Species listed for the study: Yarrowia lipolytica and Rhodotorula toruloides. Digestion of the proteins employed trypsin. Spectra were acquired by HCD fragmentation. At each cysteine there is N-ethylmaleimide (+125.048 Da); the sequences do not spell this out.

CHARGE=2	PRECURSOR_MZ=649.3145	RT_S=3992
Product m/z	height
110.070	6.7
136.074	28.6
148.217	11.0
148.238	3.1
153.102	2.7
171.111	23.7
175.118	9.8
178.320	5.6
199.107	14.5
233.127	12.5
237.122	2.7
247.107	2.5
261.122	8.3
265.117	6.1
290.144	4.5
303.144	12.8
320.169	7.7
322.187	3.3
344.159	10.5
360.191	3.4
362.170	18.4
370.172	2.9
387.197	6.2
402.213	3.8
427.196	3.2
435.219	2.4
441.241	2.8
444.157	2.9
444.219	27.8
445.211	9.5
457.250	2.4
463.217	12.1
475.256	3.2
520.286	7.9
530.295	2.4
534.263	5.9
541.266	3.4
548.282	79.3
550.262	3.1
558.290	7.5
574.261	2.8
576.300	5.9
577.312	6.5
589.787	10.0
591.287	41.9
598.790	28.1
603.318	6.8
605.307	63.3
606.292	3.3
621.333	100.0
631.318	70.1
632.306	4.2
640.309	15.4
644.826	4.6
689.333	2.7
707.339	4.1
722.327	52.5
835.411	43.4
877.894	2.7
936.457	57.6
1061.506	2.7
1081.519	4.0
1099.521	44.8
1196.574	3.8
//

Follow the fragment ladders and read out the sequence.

In neutral form, the 2+ precursor at m/z 649.3145 has a mass of 1296.614 Da.

y ladder (C-terminus first), start = water + proton (19.018):
y1 175.118: +156.100 = R
y2 290.144: +115.026 = D
y3 387.197: +97.053 = P
y4 444.219: +57.022 = G
y5 591.287: +147.068 = F
y6 722.327: +131.040 = M
y7 835.411: +113.084 = L/I
y8 936.457: +101.046 = T
y9 1099.521: +163.064 = Y
y10 1196.574: +97.053 = P
Gap between the last y ion and the whole peptide (MH+): 101.05 = T

The b-ion series, read from the N-terminus, with a start of 1.007 (one proton):
b2 199.107: +198.100 = a gap, perhaps P + T
b3 362.170: +163.063 = Y
b4 463.217: +101.047 = T
b5 576.300: +113.083 = L/I
b6 707.339: +131.039 = M

Matched to TPYTLMFGPDR, 1296.617 Da calc. The ladders do not distinguish L from I.

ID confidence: 0.99
Marked peaks:
936.457 y8
722.327 y6
1099.521 y9
835.411 y7
591.287 y5
136.074 Y immonium
598.790 y10²⁺
444.219 y4
171.111 a2
362.170 b3
640.309 p-H2O²⁺
199.107 b2
233.127 internal PY-CO
463.217 b4
344.159 b3-H2O
589.787 y10-H2O²⁺
175.118 y1
445.211 b4-H2O
261.122 internal PY
558.290 b5-H2O
387.197 y3
265.117 internal YT
576.300 b5
290.144 y2
707.339 b6
1081.519 y9-H2O
1196.574 y10
606.292 internal PYTLM
427.196 y4-NH3
475.256 internal PYTL
550.262 y9²⁺
370.172 y3-NH3
574.261 y5-NH3
237.122 internal YT-CO
689.333 b6-H2O
247.107 internal YT-H2O
435.219 a4